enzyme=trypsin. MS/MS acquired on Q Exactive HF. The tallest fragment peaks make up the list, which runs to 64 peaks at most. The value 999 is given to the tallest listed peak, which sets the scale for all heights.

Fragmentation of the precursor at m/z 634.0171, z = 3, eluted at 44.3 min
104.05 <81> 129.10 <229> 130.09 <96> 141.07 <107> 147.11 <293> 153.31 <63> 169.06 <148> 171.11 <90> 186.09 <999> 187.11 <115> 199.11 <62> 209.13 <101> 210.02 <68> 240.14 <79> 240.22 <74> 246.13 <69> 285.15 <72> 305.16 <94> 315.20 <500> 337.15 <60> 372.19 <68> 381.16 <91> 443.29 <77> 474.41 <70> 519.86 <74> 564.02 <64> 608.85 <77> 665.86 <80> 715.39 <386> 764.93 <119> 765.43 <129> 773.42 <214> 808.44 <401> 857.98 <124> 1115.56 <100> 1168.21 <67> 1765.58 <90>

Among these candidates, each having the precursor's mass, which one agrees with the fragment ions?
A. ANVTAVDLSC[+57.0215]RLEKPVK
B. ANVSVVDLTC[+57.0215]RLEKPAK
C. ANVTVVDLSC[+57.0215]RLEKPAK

The answer is B, ANVSVVDLTC[+57.0215]RLEKPAK. Matched b and y ions stand at 5 for A, 11 for B and 7 for C.

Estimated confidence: secure
Assignments: [(129.10, "y1-H2O"), (130.09, "y1-NH3"), (147.11, "y1"), (169.06, "b2-NH3"), (186.09, "b2"), (187.11, "int(VS)"), (285.15, "b3"), (315.20, "y3"), (372.19, "b4"), (443.29, "y4"), (665.86, "y11 2+"), (715.39, "y12 2+"), (764.93, "y13 2+"), (765.43, "y13 2+ isotope"), (808.44, "y14 2+"), (857.98, "y15 2+")]